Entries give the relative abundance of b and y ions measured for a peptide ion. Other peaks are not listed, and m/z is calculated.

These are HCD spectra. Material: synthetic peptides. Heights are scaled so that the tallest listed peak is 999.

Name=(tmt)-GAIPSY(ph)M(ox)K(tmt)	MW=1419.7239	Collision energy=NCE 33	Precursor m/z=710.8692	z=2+
peak_mz   Abundance assignment
287.192   80        b1
358.229   390       b2
376.276   80        y1
471.313   999       b3
475.716   50        y5(2+)
523.311   30        y2
532.258   10        y6(2+)
655.398   30        b5
766.341   10        y3
853.373   10        y4
898.427   20        b6
950.426   440       y5
1045.463  20        b7
1063.510  70        y6
1134.547  20        y7

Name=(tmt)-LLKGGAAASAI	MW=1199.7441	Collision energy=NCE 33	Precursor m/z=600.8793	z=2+
peak_mz   Abundance assignment
132.102   506       y1
203.139   712       y2
290.171   301       y3
361.208   123       y4
385.260   246       b6(2+)
420.779   465       b7(2+)
432.245   68        y5
456.297   534       b8(2+)
499.813   575       b9(2+)
535.332   506       b10(2+)
584.433   958       b3
641.455   137       b4
698.476   301       b5
769.513   835       b6
840.550   999       b7
911.588   985       b8
998.620   397       b9
1069.657  274       b10

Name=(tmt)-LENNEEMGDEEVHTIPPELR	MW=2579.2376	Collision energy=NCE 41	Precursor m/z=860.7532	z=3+
peak_mz   Abundance assignment
175.119   410       y1
288.203   539       y2
343.254   300       b1
472.297   230       b2
514.298   130       y4
586.340   240       b3
611.351   999       y5
700.383   300       b4
724.435   250       y6
825.483   470       y7
829.425   310       b5
958.468   490       b6
962.542   150       y8
1089.508  110       b7
1146.530  60        b8
1261.557  140       b9
1390.599  60        b10
1519.642  70        b11

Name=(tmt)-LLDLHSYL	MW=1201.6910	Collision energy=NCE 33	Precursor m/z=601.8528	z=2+
peak_mz   Abundance assignment
132.102   30        y1
295.165   90        y2
343.254   40        b1
382.197   30        y3
411.258   789       b5(2+)
454.774   999       b6(2+)
456.338   30        b2
519.256   80        y4
536.305   180       b7(2+)
571.365   929       b3
632.340   90        y5
684.449   989       b4
821.508   180       b5
908.540   40        b6